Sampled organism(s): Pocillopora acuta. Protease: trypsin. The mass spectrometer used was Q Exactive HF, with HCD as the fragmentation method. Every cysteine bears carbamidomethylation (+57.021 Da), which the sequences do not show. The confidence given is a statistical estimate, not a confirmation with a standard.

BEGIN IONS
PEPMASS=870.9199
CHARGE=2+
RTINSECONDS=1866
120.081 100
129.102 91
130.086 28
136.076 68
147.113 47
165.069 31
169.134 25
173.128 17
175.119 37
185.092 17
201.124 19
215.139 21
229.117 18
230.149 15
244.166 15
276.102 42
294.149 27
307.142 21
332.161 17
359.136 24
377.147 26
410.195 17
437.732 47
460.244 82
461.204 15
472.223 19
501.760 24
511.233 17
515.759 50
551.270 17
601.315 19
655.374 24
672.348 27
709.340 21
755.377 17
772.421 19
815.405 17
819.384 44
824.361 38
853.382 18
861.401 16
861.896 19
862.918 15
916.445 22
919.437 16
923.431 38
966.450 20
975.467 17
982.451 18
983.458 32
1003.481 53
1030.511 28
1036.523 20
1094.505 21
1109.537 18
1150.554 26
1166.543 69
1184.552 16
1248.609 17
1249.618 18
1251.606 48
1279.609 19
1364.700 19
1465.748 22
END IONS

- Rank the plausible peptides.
  M[Oxidation]QTLTNLVDSATDTSK (high)

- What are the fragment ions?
  129.102 y1-H2O+
1251.606 y12+
147.113 y1+
276.102 b2+
923.431 y9+
824.361 y8+
130.086 y1-NH3+
1150.554 y11+
377.147 b3+
359.136 b3-H2O+
1465.748 y14+
709.340 y7+
1036.523 y10+
472.223 b4-H2O+
1364.700 y13+
551.270 y5+